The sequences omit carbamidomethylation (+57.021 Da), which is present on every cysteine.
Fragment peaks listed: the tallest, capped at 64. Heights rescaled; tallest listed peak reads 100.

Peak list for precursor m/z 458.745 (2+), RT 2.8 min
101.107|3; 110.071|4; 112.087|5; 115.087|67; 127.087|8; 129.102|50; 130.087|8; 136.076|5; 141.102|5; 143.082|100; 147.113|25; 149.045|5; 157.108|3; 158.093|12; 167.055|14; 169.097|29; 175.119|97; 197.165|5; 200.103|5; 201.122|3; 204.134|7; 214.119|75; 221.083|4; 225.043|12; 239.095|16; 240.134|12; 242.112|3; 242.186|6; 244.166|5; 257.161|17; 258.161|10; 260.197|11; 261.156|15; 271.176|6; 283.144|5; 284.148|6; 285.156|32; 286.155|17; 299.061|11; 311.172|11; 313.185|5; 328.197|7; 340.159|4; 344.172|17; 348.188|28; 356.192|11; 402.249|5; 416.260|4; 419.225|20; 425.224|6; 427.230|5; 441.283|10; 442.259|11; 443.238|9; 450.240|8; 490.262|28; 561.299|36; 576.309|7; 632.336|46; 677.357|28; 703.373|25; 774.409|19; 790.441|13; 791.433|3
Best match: AAAAAAAASGGK
P(correct): 99%
Other candidates: none close
Mods: none | Molecular formula: C37H65N13O14 | Calculated monoisotopic mass: 915.4774 Da | Bonds covered: 10 of 11 | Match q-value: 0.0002 | Neutral mass: 915.475 Da
Fragment matches: 101.107 imm. K; 115.087 a2; 129.102 y1-H2O; 130.087 y1-NH3; 143.082 b2; 147.113 y1; 204.134 y2; 214.119 b3; 257.161 a4; 261.156 y3; 285.156 b4; 328.197 a5; 348.188 y4; 356.192 b5; 419.225 y5; 427.230 b6; 490.262 y6; 561.299 y7; 632.336 y8; 703.373 y9; 774.409 y10

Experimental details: Species of origin: Chlamydomonas reinhardtii. The sample: strain: 21gr (CC-1690, mt+); genotype: wild type; material: cilia. Proteolysis: trypsin. The measurements used Q Exactive HF as the mass spectrometer and HCD for fragmentation.